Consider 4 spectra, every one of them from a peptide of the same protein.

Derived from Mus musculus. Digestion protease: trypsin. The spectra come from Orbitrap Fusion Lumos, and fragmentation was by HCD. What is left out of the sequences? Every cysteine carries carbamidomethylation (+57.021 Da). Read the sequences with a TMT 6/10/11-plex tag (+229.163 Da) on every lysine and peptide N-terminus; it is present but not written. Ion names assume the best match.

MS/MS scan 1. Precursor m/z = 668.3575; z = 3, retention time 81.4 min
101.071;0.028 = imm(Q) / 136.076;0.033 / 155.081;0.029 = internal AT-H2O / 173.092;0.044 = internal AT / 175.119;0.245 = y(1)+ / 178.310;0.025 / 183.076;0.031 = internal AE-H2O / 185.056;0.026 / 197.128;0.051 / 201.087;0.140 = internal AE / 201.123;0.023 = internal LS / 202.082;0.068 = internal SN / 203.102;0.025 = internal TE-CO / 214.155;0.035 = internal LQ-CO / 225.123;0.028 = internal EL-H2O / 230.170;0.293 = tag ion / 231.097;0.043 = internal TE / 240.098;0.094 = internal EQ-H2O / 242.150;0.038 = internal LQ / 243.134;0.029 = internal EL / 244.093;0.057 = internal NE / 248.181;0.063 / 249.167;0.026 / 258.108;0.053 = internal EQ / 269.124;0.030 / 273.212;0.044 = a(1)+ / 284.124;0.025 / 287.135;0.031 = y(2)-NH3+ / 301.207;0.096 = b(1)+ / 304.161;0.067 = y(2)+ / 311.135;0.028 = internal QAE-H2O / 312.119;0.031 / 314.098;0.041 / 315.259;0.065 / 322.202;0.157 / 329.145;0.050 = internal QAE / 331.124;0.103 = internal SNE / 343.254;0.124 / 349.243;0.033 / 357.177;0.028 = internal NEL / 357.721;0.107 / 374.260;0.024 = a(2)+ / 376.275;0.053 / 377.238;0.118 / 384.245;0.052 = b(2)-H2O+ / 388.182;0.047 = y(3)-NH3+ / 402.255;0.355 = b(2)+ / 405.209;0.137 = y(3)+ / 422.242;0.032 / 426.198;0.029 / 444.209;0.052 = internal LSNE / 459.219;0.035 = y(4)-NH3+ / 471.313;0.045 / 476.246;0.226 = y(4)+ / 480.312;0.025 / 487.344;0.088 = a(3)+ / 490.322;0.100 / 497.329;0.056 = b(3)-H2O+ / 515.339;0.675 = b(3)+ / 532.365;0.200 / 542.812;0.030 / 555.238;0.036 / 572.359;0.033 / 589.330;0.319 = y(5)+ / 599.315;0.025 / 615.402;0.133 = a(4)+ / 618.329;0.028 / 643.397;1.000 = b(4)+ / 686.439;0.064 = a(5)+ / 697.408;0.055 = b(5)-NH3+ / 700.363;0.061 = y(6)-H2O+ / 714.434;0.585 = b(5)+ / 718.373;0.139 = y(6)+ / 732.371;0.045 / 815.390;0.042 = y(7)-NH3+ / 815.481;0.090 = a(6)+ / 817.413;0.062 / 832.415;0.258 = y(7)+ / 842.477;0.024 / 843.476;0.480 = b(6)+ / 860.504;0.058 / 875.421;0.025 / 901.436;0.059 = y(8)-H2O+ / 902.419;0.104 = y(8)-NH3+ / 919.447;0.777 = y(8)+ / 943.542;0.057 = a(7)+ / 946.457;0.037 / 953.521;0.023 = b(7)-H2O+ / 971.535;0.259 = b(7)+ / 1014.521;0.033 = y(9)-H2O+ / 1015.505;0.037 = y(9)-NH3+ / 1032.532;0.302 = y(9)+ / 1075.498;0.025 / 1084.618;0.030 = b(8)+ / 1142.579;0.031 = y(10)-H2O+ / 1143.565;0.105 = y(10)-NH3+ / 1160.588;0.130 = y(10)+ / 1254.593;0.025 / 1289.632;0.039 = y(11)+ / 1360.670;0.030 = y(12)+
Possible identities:
* ATLQAEQLSNELATER, probability 0.99

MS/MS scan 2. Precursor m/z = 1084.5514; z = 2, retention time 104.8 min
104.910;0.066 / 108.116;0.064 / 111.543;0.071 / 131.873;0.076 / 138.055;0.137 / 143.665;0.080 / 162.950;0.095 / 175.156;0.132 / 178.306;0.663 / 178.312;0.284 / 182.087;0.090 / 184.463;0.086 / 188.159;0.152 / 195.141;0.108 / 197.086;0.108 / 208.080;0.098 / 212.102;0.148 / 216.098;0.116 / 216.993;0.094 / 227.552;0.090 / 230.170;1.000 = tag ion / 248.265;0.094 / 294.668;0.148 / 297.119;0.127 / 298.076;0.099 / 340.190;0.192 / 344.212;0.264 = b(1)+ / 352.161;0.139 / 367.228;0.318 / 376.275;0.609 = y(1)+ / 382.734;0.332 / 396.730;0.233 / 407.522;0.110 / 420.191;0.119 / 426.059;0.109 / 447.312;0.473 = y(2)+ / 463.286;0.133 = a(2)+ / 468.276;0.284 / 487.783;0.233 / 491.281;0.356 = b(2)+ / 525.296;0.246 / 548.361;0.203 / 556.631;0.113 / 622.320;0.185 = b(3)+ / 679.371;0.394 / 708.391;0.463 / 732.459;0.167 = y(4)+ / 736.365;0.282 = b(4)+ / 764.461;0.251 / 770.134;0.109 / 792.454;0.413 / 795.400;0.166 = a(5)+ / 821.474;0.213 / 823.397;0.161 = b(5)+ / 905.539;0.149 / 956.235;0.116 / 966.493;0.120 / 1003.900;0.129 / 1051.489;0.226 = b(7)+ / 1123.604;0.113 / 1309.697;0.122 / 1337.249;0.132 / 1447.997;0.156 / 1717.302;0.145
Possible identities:
* NFMNSPMAQADWVAK, probability 0.99

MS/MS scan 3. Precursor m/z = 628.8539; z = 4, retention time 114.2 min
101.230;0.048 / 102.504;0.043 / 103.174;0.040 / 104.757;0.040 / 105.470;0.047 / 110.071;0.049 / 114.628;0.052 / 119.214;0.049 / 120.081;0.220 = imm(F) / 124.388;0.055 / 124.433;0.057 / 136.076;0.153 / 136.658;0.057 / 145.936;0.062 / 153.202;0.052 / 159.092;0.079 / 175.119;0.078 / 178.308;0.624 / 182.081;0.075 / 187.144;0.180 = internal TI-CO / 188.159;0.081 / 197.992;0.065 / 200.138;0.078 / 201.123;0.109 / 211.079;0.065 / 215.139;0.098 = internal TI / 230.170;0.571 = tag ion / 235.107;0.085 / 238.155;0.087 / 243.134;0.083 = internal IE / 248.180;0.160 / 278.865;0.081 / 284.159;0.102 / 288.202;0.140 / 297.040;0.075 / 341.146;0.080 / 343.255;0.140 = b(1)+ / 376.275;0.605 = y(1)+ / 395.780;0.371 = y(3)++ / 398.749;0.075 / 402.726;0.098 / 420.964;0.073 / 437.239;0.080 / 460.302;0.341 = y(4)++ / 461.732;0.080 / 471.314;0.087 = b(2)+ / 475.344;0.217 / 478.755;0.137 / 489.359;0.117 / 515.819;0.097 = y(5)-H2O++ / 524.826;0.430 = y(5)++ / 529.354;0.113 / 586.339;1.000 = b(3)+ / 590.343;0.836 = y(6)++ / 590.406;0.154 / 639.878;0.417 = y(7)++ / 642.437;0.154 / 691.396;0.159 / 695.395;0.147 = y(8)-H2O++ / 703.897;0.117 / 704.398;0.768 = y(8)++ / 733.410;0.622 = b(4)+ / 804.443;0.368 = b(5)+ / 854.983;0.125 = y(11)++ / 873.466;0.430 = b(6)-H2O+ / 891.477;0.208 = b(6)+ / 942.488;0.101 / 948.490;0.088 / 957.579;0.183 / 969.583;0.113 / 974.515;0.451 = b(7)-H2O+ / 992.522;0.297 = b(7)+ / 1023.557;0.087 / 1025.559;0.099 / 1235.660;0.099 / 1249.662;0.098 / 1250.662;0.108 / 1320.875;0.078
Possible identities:
* LQDFASTIEVMEEGKK, probability 0.99

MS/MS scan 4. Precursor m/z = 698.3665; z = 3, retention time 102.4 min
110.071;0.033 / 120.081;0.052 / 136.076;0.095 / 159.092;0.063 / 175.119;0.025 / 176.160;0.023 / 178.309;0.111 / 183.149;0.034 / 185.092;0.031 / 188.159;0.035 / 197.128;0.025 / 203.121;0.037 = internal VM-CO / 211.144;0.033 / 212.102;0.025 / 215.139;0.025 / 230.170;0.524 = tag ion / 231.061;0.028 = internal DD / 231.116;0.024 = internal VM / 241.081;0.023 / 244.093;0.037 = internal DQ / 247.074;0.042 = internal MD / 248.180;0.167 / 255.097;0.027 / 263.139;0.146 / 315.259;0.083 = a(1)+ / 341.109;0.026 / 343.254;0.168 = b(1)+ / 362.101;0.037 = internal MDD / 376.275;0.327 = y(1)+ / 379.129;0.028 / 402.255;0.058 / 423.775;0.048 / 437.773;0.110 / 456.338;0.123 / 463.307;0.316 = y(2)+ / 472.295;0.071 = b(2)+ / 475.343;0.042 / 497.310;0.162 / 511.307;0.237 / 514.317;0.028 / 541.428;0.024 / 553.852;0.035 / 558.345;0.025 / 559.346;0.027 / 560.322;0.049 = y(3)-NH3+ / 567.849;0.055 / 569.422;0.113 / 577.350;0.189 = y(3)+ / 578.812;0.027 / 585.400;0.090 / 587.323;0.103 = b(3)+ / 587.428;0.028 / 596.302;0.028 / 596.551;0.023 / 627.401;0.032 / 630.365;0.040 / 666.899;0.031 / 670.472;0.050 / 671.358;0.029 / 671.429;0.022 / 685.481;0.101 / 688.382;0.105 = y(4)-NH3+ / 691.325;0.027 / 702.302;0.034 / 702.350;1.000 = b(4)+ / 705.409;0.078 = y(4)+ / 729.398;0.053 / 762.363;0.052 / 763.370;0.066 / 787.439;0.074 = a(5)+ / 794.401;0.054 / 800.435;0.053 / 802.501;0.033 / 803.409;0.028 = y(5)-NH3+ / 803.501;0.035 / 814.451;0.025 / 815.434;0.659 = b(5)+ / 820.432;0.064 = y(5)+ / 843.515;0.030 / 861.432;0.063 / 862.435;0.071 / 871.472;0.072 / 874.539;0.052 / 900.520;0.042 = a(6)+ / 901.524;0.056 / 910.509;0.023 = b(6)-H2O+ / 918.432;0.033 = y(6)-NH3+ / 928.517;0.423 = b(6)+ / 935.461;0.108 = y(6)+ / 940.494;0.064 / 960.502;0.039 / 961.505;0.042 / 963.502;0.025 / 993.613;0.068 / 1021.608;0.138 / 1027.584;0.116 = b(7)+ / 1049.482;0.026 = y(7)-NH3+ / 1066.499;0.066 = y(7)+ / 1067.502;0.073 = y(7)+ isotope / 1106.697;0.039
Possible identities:
* LEDDILVMDDQNSK, probability 0.99

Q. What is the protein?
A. Myosin-11 (Myh11, O08638).